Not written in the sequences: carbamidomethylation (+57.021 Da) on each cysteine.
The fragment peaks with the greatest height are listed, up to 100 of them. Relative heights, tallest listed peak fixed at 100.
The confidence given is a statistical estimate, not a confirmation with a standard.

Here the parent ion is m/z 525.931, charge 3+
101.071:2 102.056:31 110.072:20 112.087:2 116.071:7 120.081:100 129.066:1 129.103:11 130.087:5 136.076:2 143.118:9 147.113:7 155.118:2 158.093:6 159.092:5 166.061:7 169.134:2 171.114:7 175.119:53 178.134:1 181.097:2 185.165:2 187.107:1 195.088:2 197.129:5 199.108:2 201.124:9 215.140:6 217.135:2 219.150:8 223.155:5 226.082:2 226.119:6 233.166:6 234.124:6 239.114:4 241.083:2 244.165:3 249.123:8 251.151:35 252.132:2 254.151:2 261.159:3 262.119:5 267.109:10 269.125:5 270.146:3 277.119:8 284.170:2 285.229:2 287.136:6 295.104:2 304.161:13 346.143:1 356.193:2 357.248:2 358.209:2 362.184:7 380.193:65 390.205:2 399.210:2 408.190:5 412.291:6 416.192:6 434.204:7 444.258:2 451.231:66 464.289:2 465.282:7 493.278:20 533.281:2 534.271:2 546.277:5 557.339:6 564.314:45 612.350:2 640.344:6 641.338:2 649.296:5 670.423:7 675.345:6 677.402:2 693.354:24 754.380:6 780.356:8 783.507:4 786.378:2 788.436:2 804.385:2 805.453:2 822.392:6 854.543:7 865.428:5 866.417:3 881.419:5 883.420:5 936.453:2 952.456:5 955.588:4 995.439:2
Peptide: IHEIFNEEIFER (very strong, 99%)
Elemental formula: C72H106N18O22
Bonds covered: 10 of 11
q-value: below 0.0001
Observed mass: 1574.771 Da
Order not fixed by the main ion series: I1-H2
Marked peaks:
- 102.056: imm E
- 110.072: imm H
- 112.087: imm R-NH3
- 120.081: imm F
- 158.093: y1-NH3
- 175.119: y1
- 223.155: a2
- 226.119: y3 2+
- 233.166: internal-IF-CO
- 234.124: internal-FN-CO
- 239.114: internal-HE-CO
- 249.123: internal-FE-CO
- 251.151: b2
- 261.159: internal-IF
- 262.119: internal-FN
- 267.109: internal-HE
- 277.119: internal-FE
- 287.136: y2-NH3
- 304.161: y2
- 362.184: b3-H2O
- 380.193: b3
- 390.205: internal-EIF
- 434.204: y3-NH3
- 451.231: y3
- 465.282: a4
- 493.278: b4
- 564.314: y4
- 612.350: a5
- 640.344: b5
- 675.345: y5-H2O
- 693.354: y5
- 754.380: b6
- 804.385: y6-H2O
- 822.392: y6
- 865.428: b7-H2O
- 866.417: b7-NH3
- 883.420: b7
- 936.453: y7
- 995.439: b8-NH3

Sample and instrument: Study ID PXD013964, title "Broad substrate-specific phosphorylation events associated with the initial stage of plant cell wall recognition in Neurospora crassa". In terms of species, the sample is from Neurospora crassa. Sample details: strain: FGSC 2489; genotype: wild type; medium: Vogel's salts, pre-grown on 2% sucrose; treatment: D-galacturonic acid + L-rhamnose; dose: 1 mM each; time: 2 minute. enzyme=trypsin. Acquired on Q Exactive.